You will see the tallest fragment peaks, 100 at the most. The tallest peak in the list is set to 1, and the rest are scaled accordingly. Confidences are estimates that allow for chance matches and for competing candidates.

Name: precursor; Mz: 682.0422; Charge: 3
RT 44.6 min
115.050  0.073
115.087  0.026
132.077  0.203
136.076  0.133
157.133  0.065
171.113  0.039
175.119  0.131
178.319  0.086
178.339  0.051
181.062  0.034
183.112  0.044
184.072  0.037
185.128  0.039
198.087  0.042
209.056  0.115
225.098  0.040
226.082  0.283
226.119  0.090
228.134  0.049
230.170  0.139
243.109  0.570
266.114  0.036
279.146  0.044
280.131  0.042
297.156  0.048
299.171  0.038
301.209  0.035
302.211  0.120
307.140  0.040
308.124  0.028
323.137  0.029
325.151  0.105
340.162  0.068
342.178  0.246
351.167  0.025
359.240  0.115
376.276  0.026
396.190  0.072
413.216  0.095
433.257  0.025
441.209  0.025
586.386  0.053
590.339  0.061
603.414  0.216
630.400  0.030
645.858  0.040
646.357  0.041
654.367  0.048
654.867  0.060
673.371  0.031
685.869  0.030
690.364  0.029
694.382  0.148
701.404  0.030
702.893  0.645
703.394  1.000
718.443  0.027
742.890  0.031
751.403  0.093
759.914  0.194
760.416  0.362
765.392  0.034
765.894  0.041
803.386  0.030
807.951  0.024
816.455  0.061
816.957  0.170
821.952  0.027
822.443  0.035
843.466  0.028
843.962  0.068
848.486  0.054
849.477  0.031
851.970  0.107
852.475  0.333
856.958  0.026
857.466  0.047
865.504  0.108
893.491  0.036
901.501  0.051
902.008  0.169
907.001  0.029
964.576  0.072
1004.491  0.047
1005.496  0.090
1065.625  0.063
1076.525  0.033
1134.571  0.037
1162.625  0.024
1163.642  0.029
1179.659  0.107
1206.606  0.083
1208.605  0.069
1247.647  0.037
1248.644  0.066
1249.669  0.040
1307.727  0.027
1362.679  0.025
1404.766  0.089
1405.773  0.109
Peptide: NQVALNPQNTVFDAK(tmt)R [near certain, 99%]
Mods: a TMT 6/10/11-plex tag on K15 | Precursor error: -0.8 ppm | Intensity explained: 63% | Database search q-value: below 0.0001 | Order taken from the database: N1-Q2, A14-K15
Peaks accounted for: 157.133 (internal-AL-CO); 171.113 (internal-VA); 175.119 (y1+); 185.128 (internal-AL); 225.098 (b2-H2O+); 226.082 (b2-NH3+); 226.119 (internal-PQ); 228.134 (internal-QV); 230.170 (whole tag); 243.109 (b2+); 299.171 (internal-QVA); 302.211 (y3++); 325.151 (b3-NH3+); 340.162 (internal-NPQ); 342.178 (b3+); 396.190 (b4-NH3+); 413.216 (b4+); 433.257 (y5++); 441.209 (internal-PQNT); 586.386 (y3-NH3+); 590.339 (y8++); 603.414 (y3+); 645.858 (y9-NH3++); 646.357 (y9-NH3++ iso1); 654.367 (y9++); 654.867 (y9++ iso1); 694.382 (y10-NH3++); 701.404 (y4-NH3+); 702.893 (y10++); 703.394 (y10++ iso1); 718.443 (y4+); 751.403 (y11-NH3++); 759.914 (y11++); 807.951 (y12-NH3++); 816.455 (y12++); 843.466 (y13-NH3++); 848.486 (y5-NH3+); 851.970 (y13++); 865.504 (y5+); 901.501 (y14++); 964.576 (y6+); 1065.625 (y7+); 1162.625 (y8-NH3+); 1179.659 (y8+); 1307.727 (y9+); 1404.766 (y10+); 1405.773 (y10+ iso1)

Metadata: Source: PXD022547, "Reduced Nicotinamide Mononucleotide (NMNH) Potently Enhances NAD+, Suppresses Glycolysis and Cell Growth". Derived from Homo sapiens. The sample: material: cultured cells. Digested with trypsin. Run on Orbitrap Fusion Lumos, fragmented with HCD.